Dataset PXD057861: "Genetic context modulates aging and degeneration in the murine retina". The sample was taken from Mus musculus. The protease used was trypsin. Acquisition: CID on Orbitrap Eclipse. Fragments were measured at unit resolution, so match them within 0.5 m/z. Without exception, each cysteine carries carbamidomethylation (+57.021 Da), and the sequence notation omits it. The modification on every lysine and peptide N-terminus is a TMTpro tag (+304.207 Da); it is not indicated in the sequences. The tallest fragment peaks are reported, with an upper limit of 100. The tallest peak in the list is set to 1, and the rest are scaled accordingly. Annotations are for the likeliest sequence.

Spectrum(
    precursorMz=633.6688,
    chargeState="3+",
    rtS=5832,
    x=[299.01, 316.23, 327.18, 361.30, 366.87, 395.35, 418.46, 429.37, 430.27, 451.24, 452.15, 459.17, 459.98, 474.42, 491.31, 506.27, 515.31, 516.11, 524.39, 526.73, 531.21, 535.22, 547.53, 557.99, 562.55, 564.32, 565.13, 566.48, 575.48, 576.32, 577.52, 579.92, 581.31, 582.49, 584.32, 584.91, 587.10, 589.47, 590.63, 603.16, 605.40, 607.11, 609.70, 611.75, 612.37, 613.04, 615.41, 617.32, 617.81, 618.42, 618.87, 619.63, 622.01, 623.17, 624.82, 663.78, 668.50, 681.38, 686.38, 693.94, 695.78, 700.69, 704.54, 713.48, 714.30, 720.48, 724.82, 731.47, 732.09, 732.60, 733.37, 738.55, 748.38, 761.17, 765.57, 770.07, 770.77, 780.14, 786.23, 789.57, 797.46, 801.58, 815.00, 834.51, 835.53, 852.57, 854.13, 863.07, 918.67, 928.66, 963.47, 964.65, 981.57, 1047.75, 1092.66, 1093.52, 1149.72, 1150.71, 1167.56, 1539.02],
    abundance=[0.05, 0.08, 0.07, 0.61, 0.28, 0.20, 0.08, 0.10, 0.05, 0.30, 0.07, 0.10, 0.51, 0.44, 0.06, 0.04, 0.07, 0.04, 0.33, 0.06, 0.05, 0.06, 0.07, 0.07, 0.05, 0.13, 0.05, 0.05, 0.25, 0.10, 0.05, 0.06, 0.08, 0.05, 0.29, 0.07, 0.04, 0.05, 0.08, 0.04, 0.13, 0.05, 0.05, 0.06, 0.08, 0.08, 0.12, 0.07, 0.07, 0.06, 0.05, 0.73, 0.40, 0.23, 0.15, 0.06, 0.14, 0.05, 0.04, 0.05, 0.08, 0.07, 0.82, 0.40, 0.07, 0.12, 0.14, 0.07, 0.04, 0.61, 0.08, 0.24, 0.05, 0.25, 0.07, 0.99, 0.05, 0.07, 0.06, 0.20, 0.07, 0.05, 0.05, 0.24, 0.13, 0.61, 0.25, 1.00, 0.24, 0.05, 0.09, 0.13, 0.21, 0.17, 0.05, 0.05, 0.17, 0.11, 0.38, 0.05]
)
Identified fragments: [(361.30, "y2"), (474.42, "y3"), (738.55, "y5"), (852.57, "y6"), (981.57, "y7"), (491.31, "y7++"), (1167.56, "y9"), (584.32, "y9++"), (619.63, "b3"), (732.60, "b4"), (366.87, "b4++"), (789.57, "b5"), (395.35, "b5++"), (918.67, "b6"), (459.98, "b6++"), (1047.75, "b7"), (524.39, "b7++"), (713.48, "b10++"), (1539.02, "b11"), (770.07, "b11++"), (863.07, "b12++"), (720.48, "y5-H2O"), (834.51, "y6-H2O"), (1092.66, "y8-H2O"), (575.48, "y9-H2O++"), (761.17, "b11-H2O++"), (854.13, "b12-H2O++"), (704.54, "b10-H2O++ or a4"), (835.53, "y6-H2O M+1")]
Likeliest peptide: SNILGEENTYLWR
How sure: 0.99
PTMs: only the fixed ones
Chemical formula: C79[13C]7H132N20[15N]2O26
Monoisotopic mass: 1897.9859 Da
Matched intensity: 65%
From protein: Solute carrier family 25 member 3 (Slc25a3, Q8VEM8)
Residues: 144-156
Organism: Mus musculus
Measured neutral mass: 1897.985 Da
Peptide ends: one end was not made by the enzyme